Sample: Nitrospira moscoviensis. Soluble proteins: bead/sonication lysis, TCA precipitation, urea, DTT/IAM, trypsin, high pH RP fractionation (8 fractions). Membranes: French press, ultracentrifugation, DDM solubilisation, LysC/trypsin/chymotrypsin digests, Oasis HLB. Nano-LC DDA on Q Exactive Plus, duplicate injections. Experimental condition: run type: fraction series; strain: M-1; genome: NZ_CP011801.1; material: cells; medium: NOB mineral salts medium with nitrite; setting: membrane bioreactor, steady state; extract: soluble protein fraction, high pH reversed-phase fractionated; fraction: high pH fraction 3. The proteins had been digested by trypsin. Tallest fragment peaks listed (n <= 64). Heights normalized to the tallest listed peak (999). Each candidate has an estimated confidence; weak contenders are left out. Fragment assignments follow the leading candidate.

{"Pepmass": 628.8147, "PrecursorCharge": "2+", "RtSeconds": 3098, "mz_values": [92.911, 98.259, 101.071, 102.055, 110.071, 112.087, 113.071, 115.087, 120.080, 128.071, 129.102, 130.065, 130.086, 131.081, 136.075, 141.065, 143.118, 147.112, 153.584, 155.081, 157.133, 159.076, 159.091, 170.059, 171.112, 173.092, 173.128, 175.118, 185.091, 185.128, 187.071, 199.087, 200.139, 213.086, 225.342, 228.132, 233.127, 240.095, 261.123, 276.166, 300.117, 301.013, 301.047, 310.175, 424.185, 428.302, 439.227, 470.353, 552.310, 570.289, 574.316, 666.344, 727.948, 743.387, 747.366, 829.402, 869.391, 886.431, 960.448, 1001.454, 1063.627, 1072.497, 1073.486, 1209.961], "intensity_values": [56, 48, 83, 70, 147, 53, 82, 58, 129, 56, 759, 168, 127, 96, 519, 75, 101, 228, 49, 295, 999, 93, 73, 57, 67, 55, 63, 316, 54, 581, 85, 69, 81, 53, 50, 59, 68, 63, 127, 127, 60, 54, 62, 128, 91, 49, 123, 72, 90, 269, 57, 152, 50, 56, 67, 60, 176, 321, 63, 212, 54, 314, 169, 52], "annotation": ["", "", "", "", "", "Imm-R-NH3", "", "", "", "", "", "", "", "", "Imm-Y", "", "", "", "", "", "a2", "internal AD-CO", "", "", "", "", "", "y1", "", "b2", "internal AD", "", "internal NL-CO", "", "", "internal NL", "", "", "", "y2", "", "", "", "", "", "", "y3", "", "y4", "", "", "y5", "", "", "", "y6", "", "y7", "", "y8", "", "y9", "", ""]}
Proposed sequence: ALADGYNLYTR
Chance of being right: 0.99
Modified residues: none | Molecular formula: C56H85N15O18 | Theoretical neutral mass: 1255.6197 Da | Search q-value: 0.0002 | From protein: Aminotransferase (NITMOv2_4823, A0A0K2GJS5) | Neutral mass: 1255.615 Da | Residues the ladder does not order: A1-L2